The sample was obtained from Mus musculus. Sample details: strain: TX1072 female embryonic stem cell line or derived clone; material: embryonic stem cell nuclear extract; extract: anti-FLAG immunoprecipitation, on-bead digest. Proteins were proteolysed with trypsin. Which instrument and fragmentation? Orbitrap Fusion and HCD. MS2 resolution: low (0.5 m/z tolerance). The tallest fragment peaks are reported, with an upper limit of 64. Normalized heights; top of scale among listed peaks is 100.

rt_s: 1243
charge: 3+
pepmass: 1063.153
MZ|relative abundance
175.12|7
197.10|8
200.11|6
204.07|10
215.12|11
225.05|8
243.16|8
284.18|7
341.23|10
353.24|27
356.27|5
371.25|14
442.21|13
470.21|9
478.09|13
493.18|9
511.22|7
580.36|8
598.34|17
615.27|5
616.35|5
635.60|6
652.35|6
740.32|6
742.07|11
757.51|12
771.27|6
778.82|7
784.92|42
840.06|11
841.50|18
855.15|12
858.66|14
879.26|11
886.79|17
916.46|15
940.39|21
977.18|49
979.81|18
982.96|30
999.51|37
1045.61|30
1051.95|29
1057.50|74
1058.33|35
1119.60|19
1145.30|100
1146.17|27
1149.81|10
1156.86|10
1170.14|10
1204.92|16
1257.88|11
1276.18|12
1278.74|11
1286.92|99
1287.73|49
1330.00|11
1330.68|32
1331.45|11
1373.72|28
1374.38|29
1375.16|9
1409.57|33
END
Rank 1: ELQASSPWPGHQYRDQQTQTSFHEDSK
Conf.: 90%
Modified residues: none
Share of listed intensity explained: 45%
Cleavages seen: 12 of 26
Taxon: Mus musculus
Neutral mass: 3186.437 Da
Residues the ladder does not order: E1-L2, P7-W8, P9-H11, Q12-Q19, S21-F22, D25-K27
What each peak is:
175.12  y3^2+
215.12  a2
225.05  b2-18
243.16  b2
353.24  b3-18
371.25  b3
442.21  b4
478.09  y4
511.22  b5-18
598.34  b6-18 or y5-17
615.27  y5
616.35  b6
916.46  y23^3+
999.51  y16^2+
1057.50  prec-18^3+
1119.60  b19^2+
1145.30  y19^2+
1170.14  b20^2+
1286.92  y21^2+ or b22^2+
1330.00  y22^2+
1373.72  y23^2+
1409.57  y24^2+